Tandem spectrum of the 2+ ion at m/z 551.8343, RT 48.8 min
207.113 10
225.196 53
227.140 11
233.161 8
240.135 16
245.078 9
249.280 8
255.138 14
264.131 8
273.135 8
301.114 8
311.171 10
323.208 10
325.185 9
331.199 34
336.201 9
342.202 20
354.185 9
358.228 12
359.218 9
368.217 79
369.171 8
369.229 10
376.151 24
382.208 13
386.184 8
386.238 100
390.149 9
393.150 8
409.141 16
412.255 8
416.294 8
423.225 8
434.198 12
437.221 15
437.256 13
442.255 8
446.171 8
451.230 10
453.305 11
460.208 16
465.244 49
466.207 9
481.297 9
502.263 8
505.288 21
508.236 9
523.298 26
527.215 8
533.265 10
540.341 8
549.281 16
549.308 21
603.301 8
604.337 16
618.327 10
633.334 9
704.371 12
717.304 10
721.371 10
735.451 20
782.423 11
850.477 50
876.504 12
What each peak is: 386.238 [y4], 368.217 [b3], 225.196 [a2], 850.477 [y8], 465.244 [DIVH internal], 523.298 [y5], 342.202 [LDI internal], 735.451 [y7], 240.135 [PAA internal], 453.305 [a4], 481.297 [b4], 359.218 [b6^2+]
Ranking: {"[Delta:H(2)C(2)]-LLDIVHPAAK": 0.90}
Mods: an acetaldehyde adduct on the N-terminus; Precursor mass error: -0.5 ppm; Bonds covered: 5 of 9; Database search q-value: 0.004; From protein: T-complex protein 1 subunit eta (CCT7, Q9SF16); Position in protein: 71-80; Observed mass: 1101.654 Da; Residues whose order the peaks leave open: L1-L2, P7-K10

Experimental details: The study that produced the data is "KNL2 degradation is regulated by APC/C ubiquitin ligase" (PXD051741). Organism: Arabidopsis thaliana. Experimental condition: extract: IgG bead affinity purification, in-gel tryptic digest. Digestion enzyme: trypsin. Spectrometer: maXis.